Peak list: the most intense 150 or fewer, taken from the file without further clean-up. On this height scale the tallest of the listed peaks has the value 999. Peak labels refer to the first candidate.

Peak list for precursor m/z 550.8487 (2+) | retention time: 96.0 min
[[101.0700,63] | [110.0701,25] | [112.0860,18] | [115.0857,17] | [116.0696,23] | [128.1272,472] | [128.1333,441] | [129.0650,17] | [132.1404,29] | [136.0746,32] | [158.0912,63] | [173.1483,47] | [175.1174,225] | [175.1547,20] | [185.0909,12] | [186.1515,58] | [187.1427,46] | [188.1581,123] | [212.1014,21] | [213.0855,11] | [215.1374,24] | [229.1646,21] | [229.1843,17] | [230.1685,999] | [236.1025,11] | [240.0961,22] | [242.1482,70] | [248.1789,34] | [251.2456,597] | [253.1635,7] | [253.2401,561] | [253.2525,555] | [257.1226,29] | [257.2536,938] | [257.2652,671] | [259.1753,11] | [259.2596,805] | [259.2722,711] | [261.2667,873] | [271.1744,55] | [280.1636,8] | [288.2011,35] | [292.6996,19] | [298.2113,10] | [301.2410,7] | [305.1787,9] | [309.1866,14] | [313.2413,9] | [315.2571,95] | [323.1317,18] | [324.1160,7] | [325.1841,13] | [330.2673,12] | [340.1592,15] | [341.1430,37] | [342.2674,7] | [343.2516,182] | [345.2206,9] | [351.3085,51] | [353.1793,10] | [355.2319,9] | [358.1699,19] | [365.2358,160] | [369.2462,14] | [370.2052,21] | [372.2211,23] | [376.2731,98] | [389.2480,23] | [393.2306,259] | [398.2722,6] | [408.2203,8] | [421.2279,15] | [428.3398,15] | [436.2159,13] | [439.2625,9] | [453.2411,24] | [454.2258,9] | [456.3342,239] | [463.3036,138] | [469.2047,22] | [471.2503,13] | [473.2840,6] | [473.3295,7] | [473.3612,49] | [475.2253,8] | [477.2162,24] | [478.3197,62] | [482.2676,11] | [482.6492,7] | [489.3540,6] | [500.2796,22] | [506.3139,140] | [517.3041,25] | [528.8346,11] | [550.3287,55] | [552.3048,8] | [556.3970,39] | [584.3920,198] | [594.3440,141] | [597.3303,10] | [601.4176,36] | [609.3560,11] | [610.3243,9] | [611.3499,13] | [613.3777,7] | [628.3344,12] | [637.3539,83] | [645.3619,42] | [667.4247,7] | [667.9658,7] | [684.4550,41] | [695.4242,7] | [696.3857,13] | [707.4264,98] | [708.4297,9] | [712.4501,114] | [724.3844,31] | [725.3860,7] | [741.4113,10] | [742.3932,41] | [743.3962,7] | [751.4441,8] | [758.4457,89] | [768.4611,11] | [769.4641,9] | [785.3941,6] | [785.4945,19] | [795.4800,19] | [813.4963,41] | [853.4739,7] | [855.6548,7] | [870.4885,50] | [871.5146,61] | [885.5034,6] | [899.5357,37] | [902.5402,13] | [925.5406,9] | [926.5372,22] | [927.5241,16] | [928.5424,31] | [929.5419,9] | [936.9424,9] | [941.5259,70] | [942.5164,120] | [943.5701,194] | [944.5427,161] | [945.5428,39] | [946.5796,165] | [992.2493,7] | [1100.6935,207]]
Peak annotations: 101.07 -> Q immonium, 112.09 -> R-NH3 immonium, 128.13 -> reporter ion, 128.13 -> reporter ion, 158.09 -> y1-NH3, 175.12 -> y1, 230.17 -> tag ion, 271.17 -> y2-NH3, 288.20 -> y2, 315.26 -> a1, 343.25 -> b1, 372.22 -> y3-NH3, 389.25 -> y3, 428.34 -> a2, 456.33 -> b2, 500.28 -> y4-NH3, 517.30 -> y4, 556.40 -> a3, 584.39 -> b3, 628.33 -> y5-NH3, 645.36 -> y5, 684.46 -> a4, 695.42 -> b4-NH3, 712.45 -> b4, 758.45 -> y6, 795.48 -> b5-H2O, 813.50 -> b5, 1100.69 -> precursor
Peptide call: (tmt)-LLQQTLR
ID confidence: weak, 60%
Not ruled out: (tmt)-ILQQTLR [very weak, 25%]
The sequence fits with Ile and with Leu.
Precursor neutral mass: 1099.683 Da

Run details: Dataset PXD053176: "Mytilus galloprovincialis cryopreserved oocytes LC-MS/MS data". Sample organism: Mytilus galloprovincialis. Sample details: material: oocytes; multiplexed conditions: seawater control, DMSO 1.5 M, ethylene glycol 1.5 M, each cryoprotectant with flash freezing or monitored slow freezing; fraction: 7. Enzyme used for proteolysis: trypsin. The peptides were measured on LTQ Orbitrap Elite.